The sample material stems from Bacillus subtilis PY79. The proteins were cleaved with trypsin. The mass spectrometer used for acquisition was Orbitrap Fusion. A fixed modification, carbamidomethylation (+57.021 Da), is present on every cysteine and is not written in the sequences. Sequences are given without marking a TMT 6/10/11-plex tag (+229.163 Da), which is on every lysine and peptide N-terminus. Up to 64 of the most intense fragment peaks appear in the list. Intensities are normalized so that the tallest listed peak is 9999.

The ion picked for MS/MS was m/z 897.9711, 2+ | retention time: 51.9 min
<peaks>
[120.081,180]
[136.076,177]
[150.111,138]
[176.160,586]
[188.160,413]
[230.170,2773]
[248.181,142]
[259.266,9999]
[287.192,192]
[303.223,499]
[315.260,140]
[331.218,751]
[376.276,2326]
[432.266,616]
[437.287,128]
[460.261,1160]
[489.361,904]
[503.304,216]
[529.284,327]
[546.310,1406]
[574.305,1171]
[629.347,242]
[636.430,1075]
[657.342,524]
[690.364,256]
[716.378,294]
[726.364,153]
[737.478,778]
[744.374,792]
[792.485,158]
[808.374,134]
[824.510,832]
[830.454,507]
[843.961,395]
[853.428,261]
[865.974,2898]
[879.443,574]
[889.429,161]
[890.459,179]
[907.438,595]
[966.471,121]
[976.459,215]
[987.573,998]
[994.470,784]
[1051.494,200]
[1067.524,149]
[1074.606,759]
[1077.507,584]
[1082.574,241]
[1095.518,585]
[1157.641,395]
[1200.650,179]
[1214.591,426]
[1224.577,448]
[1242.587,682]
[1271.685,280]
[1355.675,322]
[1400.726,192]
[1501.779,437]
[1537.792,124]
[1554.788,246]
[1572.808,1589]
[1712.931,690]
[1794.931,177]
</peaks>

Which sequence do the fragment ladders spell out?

With m/z 897.9711 and charge 2+, the precursor has a neutral mass of 1793.928 Da.

y ladder as read from the C-terminus, with water plus a proton (19.018) as the base:
y1 376.276: +357.258 = K(+229.16)
y2 489.361: +113.085 = L/I
y3 636.430: +147.069 = F
y4 737.478: +101.048 = T
y5 824.510: +87.032 = S
y6 987.573: +163.063 = Y
y7 1074.606: +87.033 = S
Subtracting the last y ion from MH+: 720.33 = an unread stretch

The b-ion series, read from the N-terminus, with a start of 1.007 (one proton):
b1 331.218: +330.211 = T with the terminal +229.16
b2 460.261: +129.043 = E
b3 574.305: +114.044 = N
b5 808.374: +234.069 = a gap (could be M(+15.99) + S, in either order)

Across the two ladders, b 574.305 to the complement of y 1074.606: 147.03 = M(+15.99)

Answer: the peptide is TENM(ox)SYSTFIK, with calculated mass 1793.928 Da. The ladders do not distinguish L from I.

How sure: 0.99
Labelled peaks: F immonium at 120.08 | Y immonium at 136.08 | cleaved tag at 230.17 | a1 at 303.22 | b1 at 331.22 | y1 at 376.28 | a2 at 432.27 | b2 at 460.26 | y2 at 489.36 | a3 at 546.31 | b3 at 574.31 | y3 at 636.43 | b4-CH4SO at 657.34 | y4 at 737.48 | b5-CH4SO at 744.37 | b5 at 808.37 | y5 at 824.51 | prec-CH4SO++ at 865.97 | b6-CH4SO at 907.44 | y6 at 987.57 | b7-CH4SO at 994.47 | y7 at 1074.61 | b8-CH4SO at 1095.52 | y8-CH4SO at 1157.64 | b9-CH4SO at 1242.59 | y9-CH4SO at 1271.69 | b10-CH4SO at 1355.68 | y10-CH4SO at 1400.73 | prec at 1794.93